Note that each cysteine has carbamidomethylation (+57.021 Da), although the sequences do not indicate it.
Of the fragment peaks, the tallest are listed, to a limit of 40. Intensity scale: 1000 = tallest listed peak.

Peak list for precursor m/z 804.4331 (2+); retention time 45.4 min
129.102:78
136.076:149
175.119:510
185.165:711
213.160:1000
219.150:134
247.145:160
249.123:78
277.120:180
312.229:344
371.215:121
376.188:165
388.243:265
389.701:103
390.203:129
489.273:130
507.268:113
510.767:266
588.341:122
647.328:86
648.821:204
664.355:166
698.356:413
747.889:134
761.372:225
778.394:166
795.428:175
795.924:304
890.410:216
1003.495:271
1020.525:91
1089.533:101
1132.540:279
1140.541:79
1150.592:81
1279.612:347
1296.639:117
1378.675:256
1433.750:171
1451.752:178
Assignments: 175.119: y1, 388.243: y3, 664.355: y5, 778.394: y6, 389.701: y6++, 1020.525: y8, 510.767: y8++, 1296.639: y10, 648.821: y10++, 698.356: y11++, 747.889: y12++, 213.160: b2, 312.229: b3, 588.341: b5, 1433.750: b12, 371.215: y3-NH3, 647.328: y5-NH3, 761.372: y6-NH3, 890.410: y7-NH3, 1003.495: y8-NH3, 1132.540: y9-NH3, 1279.612: y10-NH3, 1378.675: y11-NH3, 185.165: a2, 795.428: parent-H2O++, 795.924: parent-NH3++, 219.150: internal VF-CO, 247.145: internal VF, 249.123: internal FE-CO, 277.120: internal FE, 376.188: internal VFE, 390.203: internal FEL, 489.273: internal VFEL
Suggested sequence: LVVFELENFQ(deam)GRR, 0.98
Formula: C73H114N20O21; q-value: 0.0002; Protein: Beta-crystallin B1 (CRYBB1, P53674); Position in protein: 61-73; Taxon: Homo sapiens; Neutral mass: 1606.852 Da; Order not shown by the fragments: F4-E5, L6-E7, F9-Q10, G11-R12

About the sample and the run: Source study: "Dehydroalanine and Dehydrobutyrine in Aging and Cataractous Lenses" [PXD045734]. The biological source of the sample is Homo sapiens. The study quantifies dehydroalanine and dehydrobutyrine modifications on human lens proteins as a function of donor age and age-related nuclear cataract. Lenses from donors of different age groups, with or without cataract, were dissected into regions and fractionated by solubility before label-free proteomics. The sample: material: lens fiber cells; extract: urea-insoluble fraction; lens region: inner nucleus. The digest was prepared with trypsin. Instrument and fragmentation method: Q Exactive, HCD.